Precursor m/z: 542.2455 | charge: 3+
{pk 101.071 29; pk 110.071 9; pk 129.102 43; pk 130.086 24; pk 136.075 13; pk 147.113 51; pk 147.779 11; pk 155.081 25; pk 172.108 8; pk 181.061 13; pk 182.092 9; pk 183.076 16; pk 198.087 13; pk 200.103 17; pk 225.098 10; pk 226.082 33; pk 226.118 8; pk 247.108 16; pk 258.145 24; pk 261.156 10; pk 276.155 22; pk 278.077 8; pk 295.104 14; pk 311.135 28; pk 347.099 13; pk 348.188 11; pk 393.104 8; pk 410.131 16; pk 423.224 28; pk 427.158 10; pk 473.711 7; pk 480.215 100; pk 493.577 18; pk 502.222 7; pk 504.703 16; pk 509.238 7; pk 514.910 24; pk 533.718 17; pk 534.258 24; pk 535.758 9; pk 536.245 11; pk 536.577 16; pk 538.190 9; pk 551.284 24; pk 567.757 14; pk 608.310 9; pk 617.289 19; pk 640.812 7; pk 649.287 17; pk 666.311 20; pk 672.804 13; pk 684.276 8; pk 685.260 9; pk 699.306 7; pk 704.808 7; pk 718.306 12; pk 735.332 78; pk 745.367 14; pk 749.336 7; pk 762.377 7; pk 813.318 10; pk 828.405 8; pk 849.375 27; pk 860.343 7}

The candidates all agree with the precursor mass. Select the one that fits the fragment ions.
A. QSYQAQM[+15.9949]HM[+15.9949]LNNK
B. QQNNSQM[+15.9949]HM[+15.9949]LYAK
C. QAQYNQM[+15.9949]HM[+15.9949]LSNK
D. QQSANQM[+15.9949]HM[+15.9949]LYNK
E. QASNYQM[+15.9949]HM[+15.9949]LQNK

Candidate C. Matches (b and y ions) = 2 for A, 1 for B, 8 for C, 2 for D and 3 for E.

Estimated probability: 99%
Fragment annotation: 101.07: a(1), 110.07: immonium H, 129.10: y(1)-H2O, 130.09: y(1)-NH3, 136.08: immonium Y, 147.11: y(1), 172.11: a(2), 182.09: b(2)-H2O, 183.08: b(2)-NH3, 200.10: b(2), 261.16: y(2), 311.14: b(3)-NH3, 348.19: y(3), 502.22: y(8)-NH3²⁺, 535.76: y(9)-CH4SO²⁺, 536.25: p-H2O³⁺, 536.58: p-H2O³⁺ M+1, 567.76: y(9)²⁺, 608.31: y(5), 617.29: y(10)-CH4SO²⁺, 649.29: y(10)²⁺, 704.81: y(11)-NH3²⁺, 745.37: y(6), 828.41: y(7)-CH4SO